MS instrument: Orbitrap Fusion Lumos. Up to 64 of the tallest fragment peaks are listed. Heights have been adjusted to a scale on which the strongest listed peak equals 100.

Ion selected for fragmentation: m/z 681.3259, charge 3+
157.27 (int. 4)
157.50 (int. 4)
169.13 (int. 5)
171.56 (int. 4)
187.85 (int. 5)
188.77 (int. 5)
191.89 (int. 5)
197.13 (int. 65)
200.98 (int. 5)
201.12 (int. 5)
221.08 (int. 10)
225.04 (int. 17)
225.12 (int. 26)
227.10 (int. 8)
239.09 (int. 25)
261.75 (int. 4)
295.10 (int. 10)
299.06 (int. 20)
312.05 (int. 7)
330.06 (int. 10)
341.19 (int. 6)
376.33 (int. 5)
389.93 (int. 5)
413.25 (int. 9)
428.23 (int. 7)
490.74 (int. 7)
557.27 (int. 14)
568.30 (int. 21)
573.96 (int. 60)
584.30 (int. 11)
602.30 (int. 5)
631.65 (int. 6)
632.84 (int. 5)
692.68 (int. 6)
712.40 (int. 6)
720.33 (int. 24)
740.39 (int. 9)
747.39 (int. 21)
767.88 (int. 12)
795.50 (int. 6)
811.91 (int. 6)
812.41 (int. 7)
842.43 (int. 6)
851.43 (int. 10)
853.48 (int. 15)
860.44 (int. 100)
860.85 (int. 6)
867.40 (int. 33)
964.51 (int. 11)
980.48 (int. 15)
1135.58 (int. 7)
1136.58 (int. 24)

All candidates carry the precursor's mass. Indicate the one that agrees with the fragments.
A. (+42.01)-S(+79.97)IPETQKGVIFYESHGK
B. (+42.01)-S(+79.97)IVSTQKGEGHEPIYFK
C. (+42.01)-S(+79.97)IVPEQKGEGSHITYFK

The answer is A. For the b and y ions, the match counts are 12 for A, 1 for B and 1 for C.

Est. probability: 99%
Fragment matches:
225.12  b(2)-H3PO4
227.10  internal PE
295.10  a(2)
341.19  y(3)
413.25  internal QKGV
428.23  y(4)
490.74  y(8)++
557.27  y(5)
573.96  y(15)+++
584.30  internal PETQK
632.84  y(11)++
720.33  y(6)
747.39  y(13)++
811.91  y(14)++
812.41  y(14)++ M+1
851.43  y(15)-H2O++
860.44  y(15)++
867.40  y(7)
964.51  b(9)-H3PO4
980.48  y(8)
1136.58  y(10)